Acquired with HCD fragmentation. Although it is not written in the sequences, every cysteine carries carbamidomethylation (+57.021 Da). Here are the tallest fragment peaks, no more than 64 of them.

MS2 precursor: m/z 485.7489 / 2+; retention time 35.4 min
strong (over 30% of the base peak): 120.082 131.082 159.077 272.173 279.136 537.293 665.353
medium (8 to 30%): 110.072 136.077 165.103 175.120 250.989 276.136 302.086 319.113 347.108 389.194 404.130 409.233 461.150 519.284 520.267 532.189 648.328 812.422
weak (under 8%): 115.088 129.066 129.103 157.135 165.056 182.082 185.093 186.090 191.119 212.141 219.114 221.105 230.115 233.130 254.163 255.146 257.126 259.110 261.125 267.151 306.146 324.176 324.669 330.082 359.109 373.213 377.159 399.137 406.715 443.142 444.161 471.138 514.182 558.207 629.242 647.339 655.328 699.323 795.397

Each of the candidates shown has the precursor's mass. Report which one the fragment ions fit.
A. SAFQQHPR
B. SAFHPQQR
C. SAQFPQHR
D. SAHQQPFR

Selected: A, SAFQQHPR. Matched b and y ion counts: 10 for A, 6 for B, 5 for C and 4 for D.

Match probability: 99%
Peaks accounted for:
mz,ion
110.072,immonium H
120.082,immonium F
131.082,a2
159.077,b2
175.120,y1
191.119,int(AF-CO)
219.114,int(AF)
254.163,y2-H2O
255.146,y2-NH3
257.126,int(QQ)
272.173,y2
276.136,int(FQ)
306.146,b3
324.669,y5-NH3(2+)
406.715,y6(2+)
409.233,y3
519.284,y4-H2O
520.267,y4-NH3
537.293,y4
648.328,y5-NH3
665.353,y5
699.323,b6
795.397,y6-NH3
812.422,y6